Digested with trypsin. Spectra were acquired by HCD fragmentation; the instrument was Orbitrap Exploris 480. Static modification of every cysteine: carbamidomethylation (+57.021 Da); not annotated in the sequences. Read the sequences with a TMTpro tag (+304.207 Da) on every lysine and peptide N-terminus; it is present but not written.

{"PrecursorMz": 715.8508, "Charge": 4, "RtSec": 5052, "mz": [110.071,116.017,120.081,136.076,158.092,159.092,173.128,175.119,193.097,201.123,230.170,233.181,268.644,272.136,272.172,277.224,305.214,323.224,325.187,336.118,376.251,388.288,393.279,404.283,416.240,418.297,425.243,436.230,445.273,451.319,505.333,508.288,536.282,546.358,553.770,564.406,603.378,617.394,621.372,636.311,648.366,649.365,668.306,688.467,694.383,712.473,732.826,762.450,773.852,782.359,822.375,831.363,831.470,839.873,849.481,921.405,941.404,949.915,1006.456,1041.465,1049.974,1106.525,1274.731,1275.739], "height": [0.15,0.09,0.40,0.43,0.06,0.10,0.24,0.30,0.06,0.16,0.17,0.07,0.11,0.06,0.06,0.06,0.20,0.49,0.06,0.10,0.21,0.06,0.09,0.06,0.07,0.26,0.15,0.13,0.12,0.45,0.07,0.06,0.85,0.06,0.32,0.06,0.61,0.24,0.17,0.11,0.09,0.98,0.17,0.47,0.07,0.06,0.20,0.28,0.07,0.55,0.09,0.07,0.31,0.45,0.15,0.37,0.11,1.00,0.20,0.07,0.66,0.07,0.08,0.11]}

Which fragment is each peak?
Imm-F: 120.081
Imm-Y: 136.076
y1-NH3+: 158.092
IS-CO internal: 173.128
y1+: 175.119
IS internal: 201.123
y2-NH3+: 272.136
cleaved tag: 305.214
GYD internal: 336.118
b1+: 376.251
y3+: 436.230
a2+: 508.288
b2+: 536.282
y9++: 553.770
a3+: 621.372
y5+: 636.311
b3+: 649.365
y11++: 668.306
y12++: 732.826
b4+: 762.450
y13-NH3++: 773.852
y13++: 782.359
y7+: 822.375
y14-NH3++: 831.363
b5-H2O+: 831.470
y14++: 839.873
b5+: 849.481
y15++: 921.405
y16-NH3++: 941.404
y16++: 949.915
y17++: 1006.456
y18-NH3++: 1041.465
y18++: 1049.974
y9+: 1106.525

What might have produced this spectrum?
  ACLISLGYDVENDRQGEAEFNR: 0.99